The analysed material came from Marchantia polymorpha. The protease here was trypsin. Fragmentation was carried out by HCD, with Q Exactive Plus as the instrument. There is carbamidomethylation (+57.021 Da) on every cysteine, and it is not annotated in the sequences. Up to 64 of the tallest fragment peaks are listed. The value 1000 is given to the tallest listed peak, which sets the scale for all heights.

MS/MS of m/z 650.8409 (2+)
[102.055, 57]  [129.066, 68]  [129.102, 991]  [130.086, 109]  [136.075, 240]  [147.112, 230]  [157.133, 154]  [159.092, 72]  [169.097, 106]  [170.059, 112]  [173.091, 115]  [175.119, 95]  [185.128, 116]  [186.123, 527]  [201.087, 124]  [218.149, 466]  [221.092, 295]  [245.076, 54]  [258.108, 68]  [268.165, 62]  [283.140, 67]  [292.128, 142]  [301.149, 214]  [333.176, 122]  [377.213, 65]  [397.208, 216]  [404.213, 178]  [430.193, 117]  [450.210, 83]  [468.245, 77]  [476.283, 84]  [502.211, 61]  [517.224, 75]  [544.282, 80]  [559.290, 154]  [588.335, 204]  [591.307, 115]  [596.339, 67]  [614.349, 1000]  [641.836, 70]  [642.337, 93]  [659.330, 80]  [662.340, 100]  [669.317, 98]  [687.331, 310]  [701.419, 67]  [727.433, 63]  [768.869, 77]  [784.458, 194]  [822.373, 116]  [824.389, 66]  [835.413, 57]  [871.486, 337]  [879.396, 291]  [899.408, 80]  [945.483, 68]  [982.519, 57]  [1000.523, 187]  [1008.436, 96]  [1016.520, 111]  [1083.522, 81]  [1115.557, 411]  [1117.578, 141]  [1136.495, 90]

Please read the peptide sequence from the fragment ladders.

Charge 2+ and m/z 650.8409 put the neutral mass of the precursor at 1299.667 Da.

Reading the y ions from the C-terminus, with water plus a proton (19.018) as the start:
y1 147.112: +128.094 = K
y2 218.149: +71.037 = A
y3 333.176: +115.027 = D
y4 404.213: +71.037 = A
y6 614.349: +210.136 = maybe L/I + P; order not shown
y7 727.433: +113.084 = L/I
y8 784.458: +57.025 = G
y9 871.486: +87.028 = S
y10 1000.523: +129.037 = E
y11 1115.557: +115.034 = D
What remains between the final y ion and the whole peptide (MH+)? 185.12 = maybe G + K; order not shown

b series | from N-terminus | start H+ (1.007):
b2 186.123: +185.116 = maybe G + K; order not shown
b3 301.149: +115.026 = D
b4 430.193: +129.044 = E
b5 517.224: +87.031 = S
b7 687.331: +170.107 = maybe A + V, or G + L/I; order not shown
b(n) 1083.522: +396.191 = a gap (residues unknown)
Last b -> MH+ - H2O (whole peptide): 199.14 = maybe A + K; order not shown

That gives [185.116]DESGL[210.136]ADAK; these steps do not settle the rest. L stands for leucine or isoleucine, which have the same mass.

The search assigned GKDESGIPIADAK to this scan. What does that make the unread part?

GK weighs 185.116, for the gap of 185.116.
PI weighs 210.137, for the gap of 210.136.
The peptide's calculated mass is 1299.667 Da.

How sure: very strong, 99%
Peak annotations: 147.11 -> y1, 218.15 -> y2, 333.18 -> y3, 404.21 -> y4, 614.35 -> y6, 727.43 -> y7, 784.46 -> y8, 871.49 -> y9, 1000.52 -> y10, 1115.56 -> y11, 186.12 -> b2, 301.15 -> b3, 430.19 -> b4, 517.22 -> b5, 687.33 -> b7, 1083.52 -> b11, 129.10 -> y1-H2O, 130.09 -> y1-NH3, 596.34 -> y6-H2O, 982.52 -> y10-H2O, 169.10 -> b2-NH3, 283.14 -> b3-H2O, 669.32 -> b7-H2O, 659.33 -> a7, 641.84 -> p-H2O++, 157.13 -> int(IA-CO), 185.13 -> int(IA), 245.08 -> int(DE), 258.11 -> int(ADA), 268.17 -> int(GIP), 397.21 -> int(PIAD), 468.25 -> int(PIADA), 102.06 -> imm. E, 642.34 -> p-H2O++ isotope
Probable second peptide in the scan: YGAEGCADVTTR (2+, m/z 650.29): 175.12 -> y1, 221.09 -> b2, 292.13 -> b3, 377.21 -> y3, 476.28 -> y4, 591.31 -> y5, 662.34 -> y6, 822.37 -> y7, 879.40 -> y8, 1008.44 -> y9, 1136.50 -> y11